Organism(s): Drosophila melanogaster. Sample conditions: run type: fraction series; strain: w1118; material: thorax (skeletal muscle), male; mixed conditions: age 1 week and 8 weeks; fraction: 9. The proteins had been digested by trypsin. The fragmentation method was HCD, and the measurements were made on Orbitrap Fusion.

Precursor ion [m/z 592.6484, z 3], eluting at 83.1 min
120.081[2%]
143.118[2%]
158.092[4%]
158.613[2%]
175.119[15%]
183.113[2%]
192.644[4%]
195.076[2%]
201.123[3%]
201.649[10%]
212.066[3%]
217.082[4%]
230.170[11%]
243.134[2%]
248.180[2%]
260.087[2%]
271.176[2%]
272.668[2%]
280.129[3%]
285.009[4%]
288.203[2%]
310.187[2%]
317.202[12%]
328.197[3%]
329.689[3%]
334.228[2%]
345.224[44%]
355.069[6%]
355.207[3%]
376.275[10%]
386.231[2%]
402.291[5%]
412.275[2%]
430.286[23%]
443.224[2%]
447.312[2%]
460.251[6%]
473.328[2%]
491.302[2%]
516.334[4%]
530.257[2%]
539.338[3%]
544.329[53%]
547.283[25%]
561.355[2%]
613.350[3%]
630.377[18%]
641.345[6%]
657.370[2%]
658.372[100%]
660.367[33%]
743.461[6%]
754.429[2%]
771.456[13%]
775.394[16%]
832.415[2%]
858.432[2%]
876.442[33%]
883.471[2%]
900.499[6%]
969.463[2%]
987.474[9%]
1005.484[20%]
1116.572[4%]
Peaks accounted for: y1-NH3 (158.092), y1 (175.119), internal LS-H2O (183.113), internal LS (201.123), internal TD (217.082), cleaved tag (230.170), internal LE (243.134), internal SDG (260.087), y2-NH3 (271.176), y2 (288.203), b1 (317.202), y3-NH3 (328.197), y3 (345.224), a2 (402.291), b2-H2O (412.275), b2 (430.286), y4-NH3 (443.224), y4 (460.251), a3 (516.334), y5-NH3 (530.257), b3 (544.329), y5 (547.283), a4 (630.377), b4-NH3 (641.345), b4 (658.372), y6 (660.367), a5 (743.461), b5-NH3 (754.429), b5 (771.456), y7 (775.394), y8-H2O (858.432), y8 (876.442), b6-NH3 (883.471), b6 (900.499), y9-H2O (987.474), y9 (1005.484), b8 (1116.572)
Call: (tmt)-SINNLETDLSDGLR
Assignment confidence: 99%
PTMs: a TMT 6/10/11-plex tag on the N-terminus | Mass error: -1.7 ppm | Matched intensity: 86% | Cleavages seen: 13 of 13 | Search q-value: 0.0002 | Source protein: Filamin-A (cher, Q9VEN1) | Residues: 35-48 | Organism: Drosophila melanogaster | Measured neutral mass: 1774.923 Da | Residues the ladder does not order: none